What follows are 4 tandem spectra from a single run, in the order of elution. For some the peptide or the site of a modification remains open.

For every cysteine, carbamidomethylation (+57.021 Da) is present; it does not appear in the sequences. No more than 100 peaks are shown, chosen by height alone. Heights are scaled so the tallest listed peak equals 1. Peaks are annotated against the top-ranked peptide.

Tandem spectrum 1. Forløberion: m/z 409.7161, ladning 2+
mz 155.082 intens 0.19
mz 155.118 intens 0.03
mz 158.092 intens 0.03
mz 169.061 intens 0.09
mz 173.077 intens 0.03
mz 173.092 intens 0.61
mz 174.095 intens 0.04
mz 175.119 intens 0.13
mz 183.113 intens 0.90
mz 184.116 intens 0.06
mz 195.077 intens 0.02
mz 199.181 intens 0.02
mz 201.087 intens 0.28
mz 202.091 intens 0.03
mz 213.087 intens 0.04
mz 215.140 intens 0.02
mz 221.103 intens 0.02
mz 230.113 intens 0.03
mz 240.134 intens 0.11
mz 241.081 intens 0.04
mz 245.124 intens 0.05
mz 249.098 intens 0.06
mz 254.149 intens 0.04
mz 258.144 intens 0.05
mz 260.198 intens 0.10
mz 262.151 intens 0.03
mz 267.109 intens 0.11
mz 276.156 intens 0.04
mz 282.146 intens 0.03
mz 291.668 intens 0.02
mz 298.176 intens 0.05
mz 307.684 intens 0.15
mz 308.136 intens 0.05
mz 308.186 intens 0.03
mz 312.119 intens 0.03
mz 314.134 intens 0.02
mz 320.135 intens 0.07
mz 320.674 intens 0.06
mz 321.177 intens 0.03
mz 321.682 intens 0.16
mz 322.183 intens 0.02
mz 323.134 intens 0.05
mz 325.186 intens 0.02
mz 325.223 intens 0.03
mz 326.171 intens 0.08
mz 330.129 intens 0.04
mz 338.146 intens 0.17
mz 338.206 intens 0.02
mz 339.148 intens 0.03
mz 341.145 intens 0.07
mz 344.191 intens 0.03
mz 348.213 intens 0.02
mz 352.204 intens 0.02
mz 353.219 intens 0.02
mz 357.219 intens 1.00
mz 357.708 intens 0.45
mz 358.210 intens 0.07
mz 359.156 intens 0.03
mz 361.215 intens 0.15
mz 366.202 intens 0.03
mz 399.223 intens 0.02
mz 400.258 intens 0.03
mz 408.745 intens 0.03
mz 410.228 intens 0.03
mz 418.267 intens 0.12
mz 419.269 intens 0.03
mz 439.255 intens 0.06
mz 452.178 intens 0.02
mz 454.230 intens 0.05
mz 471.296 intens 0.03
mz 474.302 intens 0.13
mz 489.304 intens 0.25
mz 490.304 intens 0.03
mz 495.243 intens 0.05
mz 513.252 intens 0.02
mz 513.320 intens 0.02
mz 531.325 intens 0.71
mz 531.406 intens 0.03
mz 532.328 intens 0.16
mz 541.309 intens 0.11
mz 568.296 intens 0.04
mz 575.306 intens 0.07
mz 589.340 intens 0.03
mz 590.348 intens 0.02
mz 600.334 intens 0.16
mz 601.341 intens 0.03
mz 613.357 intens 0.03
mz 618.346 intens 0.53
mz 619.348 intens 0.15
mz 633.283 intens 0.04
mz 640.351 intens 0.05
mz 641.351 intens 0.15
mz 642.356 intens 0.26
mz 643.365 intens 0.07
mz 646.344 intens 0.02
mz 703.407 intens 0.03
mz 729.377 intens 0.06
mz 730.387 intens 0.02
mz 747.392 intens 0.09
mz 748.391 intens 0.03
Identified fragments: 260.20 y2 +LK, 418.27 y4 +GT, 489.30 y5 +A, 618.35 y6 +E, 747.39 y7 +E, 201.09 b2 +AE, 330.13 b3 +E, 400.26 y4-H2O, 471.30 y5-H2O, 600.33 y6-H2O, 729.38 y7-H2O, 312.12 b3-H2O, 173.09 a2, 230.11 AGT internal, 359.16 EAGT internal, 174.10 a2+i, 202.09 b2+i, 419.27 y4+i, 490.30 y5+i, 601.34 y6-H2O+i, 619.35 y6+i, 730.39 y7-H2O+i, 748.39 y7+i
Proposed sequence: AEEAGTLK
How sure: highly likely
Organism: Aquifex aeolicus

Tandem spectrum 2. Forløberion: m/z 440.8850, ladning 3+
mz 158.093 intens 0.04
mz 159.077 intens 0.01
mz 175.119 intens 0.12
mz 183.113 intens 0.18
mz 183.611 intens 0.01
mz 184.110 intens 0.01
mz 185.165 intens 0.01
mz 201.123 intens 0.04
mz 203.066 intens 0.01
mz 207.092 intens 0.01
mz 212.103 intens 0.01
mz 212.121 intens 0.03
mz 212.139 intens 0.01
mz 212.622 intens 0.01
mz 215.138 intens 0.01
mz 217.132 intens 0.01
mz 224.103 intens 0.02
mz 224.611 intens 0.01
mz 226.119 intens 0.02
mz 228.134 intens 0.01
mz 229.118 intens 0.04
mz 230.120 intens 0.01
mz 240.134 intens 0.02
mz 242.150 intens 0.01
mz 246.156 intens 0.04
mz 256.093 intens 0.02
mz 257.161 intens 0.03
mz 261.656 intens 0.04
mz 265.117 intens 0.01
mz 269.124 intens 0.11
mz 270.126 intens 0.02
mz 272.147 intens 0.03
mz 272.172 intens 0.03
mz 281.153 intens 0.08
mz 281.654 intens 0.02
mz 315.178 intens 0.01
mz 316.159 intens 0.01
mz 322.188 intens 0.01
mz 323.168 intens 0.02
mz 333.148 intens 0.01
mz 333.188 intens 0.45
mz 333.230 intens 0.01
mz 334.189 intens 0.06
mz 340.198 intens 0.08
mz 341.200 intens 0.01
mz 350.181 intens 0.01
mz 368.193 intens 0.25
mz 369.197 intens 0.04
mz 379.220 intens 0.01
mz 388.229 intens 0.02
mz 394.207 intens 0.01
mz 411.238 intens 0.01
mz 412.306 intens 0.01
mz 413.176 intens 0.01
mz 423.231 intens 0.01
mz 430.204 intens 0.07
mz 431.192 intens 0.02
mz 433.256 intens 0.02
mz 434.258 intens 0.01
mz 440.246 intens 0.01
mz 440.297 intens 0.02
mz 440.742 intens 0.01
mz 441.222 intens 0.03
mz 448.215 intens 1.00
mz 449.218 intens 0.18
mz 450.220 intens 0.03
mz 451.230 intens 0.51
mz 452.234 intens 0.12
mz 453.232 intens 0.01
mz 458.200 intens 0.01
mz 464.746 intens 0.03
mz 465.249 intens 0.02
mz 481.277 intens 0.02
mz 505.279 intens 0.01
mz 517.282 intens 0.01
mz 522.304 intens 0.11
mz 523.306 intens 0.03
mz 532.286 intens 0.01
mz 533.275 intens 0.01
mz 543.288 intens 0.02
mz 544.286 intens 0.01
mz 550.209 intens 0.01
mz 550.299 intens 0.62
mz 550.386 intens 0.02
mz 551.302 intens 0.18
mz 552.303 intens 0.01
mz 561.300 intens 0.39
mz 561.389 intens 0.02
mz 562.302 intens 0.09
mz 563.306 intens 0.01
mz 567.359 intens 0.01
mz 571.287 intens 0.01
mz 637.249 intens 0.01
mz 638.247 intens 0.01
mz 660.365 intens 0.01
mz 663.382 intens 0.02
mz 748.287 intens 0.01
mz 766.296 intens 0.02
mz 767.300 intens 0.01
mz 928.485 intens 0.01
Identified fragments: none made
Proposed sequence: no reliable match

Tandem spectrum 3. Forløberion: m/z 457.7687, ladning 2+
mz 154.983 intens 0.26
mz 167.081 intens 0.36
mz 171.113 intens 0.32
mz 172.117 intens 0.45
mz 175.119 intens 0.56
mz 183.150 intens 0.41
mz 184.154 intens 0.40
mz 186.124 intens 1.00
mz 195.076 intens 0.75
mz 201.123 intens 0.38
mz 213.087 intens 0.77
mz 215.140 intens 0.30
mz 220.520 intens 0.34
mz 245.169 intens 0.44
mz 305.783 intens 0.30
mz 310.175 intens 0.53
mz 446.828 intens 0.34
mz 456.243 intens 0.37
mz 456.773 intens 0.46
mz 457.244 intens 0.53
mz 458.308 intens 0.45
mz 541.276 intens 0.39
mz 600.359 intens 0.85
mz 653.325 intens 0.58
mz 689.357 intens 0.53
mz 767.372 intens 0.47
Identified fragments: none made
Proposed sequence: none found

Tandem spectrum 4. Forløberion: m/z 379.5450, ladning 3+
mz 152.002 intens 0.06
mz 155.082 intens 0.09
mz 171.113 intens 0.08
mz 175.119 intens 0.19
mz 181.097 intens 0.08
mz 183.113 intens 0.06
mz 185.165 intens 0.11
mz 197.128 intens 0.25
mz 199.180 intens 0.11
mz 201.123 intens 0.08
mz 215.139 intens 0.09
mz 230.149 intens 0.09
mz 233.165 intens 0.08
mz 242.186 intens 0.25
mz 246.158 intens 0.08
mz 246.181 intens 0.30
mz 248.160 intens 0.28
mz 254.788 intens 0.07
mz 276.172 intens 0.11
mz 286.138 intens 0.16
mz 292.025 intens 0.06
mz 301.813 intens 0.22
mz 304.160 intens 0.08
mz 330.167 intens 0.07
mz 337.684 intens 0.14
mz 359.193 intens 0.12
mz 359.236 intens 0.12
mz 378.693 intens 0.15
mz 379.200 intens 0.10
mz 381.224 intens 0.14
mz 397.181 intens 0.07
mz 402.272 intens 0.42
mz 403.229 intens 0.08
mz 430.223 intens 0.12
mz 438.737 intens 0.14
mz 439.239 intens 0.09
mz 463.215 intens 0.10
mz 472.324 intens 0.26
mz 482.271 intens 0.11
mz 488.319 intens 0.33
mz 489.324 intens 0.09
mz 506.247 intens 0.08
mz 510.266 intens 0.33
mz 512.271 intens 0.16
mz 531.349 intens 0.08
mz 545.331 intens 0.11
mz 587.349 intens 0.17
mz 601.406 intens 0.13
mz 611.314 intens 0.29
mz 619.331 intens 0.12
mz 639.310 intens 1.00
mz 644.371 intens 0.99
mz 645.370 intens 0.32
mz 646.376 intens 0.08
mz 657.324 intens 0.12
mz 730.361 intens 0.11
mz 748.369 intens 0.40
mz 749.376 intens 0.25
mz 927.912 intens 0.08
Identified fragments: 248.16 y2 +TK, 506.25 y4 +EE, 619.33 y5 +L, 748.37 y6 +E, 438.74 y7^2 +K, 512.27 y8^2 +F, 230.15 y2-H2O, 359.19 y3-H2O, 730.36 y6-H2O, 430.22 y7-NH3^2, 233.17 a2, 439.24 y7^2+i, 749.38 y6+i
Proposed sequence: LFKELEETK
How sure: almost certain
Organism: Aquifex aeolicus

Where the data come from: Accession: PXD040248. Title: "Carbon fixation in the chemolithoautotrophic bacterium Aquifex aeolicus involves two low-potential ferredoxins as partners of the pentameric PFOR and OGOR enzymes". This one is from Aquifex aeolicus. Shotgun proteomic profiling of the chemolithoautotrophic hyperthermophile Aquifex aeolicus grown on hydrogen, thiosulfate and CO2, to check which carbon fixation enzymes (reverse TCA cycle, putative Wood-Ljungdahl-like pathway) are produced. These two runs are duplicate total-protein extracts prepared with the S-Trap method; there is no experimental contrast. The sample: strain: VF5; material: cells; medium: SME mineral medium with H2/CO2 and thiosulfate; time: late exponential phase; extract: soluble fraction. Proteolysis was carried out with trypsin. Instrument: Q Exactive, HCD.